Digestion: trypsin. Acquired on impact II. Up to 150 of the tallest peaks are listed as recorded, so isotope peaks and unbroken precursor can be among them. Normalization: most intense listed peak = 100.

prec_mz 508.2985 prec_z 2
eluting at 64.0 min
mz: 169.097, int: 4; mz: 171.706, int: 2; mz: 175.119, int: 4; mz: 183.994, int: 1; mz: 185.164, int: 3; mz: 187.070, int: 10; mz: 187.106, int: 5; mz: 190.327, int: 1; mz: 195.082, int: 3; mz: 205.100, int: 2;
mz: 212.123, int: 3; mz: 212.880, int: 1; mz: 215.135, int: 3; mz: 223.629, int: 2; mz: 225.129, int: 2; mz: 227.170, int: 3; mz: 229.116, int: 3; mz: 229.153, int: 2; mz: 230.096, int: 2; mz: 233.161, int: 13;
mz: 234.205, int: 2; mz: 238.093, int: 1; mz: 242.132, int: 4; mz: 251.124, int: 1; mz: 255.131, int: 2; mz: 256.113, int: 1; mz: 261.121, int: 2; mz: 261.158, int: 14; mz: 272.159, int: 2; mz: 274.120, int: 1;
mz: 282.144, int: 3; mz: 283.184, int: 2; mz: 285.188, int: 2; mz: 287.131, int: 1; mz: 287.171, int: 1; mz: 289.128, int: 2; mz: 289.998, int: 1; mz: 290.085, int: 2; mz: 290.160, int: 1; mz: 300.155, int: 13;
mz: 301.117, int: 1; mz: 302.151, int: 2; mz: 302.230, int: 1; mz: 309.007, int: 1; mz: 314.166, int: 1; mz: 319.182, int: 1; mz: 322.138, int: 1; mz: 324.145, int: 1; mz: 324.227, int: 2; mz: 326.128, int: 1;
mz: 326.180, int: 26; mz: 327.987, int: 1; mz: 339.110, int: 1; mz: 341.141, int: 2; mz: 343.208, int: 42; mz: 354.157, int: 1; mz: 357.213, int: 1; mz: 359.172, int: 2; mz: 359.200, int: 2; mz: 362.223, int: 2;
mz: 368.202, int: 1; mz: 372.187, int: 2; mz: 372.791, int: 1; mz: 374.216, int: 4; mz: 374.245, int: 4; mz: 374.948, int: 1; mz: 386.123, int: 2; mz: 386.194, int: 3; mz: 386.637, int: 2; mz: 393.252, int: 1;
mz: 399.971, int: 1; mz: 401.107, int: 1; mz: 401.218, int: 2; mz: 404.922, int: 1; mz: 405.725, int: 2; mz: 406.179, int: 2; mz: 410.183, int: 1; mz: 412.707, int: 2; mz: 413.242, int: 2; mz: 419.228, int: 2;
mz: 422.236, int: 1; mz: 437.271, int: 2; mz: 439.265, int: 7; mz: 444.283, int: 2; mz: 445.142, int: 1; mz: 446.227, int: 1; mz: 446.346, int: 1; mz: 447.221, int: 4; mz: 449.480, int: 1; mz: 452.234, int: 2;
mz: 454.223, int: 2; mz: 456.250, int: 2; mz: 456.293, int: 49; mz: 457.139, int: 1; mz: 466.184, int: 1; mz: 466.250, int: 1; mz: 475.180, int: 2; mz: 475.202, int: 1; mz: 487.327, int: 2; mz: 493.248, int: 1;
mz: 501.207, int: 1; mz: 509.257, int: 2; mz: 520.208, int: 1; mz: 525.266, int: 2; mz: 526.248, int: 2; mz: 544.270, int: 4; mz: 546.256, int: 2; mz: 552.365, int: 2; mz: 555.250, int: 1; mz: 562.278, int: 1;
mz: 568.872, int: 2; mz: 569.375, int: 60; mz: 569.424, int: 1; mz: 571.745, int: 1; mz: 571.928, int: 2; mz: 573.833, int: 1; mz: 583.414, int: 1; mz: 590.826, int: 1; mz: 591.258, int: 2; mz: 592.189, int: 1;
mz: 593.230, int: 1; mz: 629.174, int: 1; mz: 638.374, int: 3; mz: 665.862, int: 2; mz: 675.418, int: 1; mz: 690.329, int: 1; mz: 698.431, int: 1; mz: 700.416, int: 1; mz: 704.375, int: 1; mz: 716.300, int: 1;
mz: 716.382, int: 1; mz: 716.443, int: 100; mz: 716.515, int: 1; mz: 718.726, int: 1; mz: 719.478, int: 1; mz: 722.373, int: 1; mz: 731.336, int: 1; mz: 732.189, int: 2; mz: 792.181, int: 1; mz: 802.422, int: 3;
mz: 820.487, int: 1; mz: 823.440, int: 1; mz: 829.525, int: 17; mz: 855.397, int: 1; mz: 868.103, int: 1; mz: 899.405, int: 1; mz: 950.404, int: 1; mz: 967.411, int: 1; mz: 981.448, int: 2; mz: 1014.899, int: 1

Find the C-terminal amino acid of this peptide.
R, that is, arginine.

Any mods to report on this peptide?
No, none.

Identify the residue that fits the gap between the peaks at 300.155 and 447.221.
The peaks are 147.066 apart, matching phenylalanine (F) with residue mass 147.068.

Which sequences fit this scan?
GEIFLLPAR
Match confidence: 99%

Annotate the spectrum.
169.097	int PA
175.119	y1
187.070	b2
261.158	int IF
272.159	a3
282.144	b3-H2O
285.188	y5++
300.155	b3
324.227	int LLP
326.180	y3-NH3
343.208	y3
374.245	int IFL
419.228	a4
439.265	y4-NH3
447.221	b4
456.293	y4
487.327	int IFLL
569.375	y5
716.443	y6
829.525	y7

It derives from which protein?
3-hydroxyanthranilate 3,4-dioxygenase (Haao, P46953), residues 80 to 88.

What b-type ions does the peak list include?
b2, b3 and b4.

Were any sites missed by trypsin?
Missed sites: 0.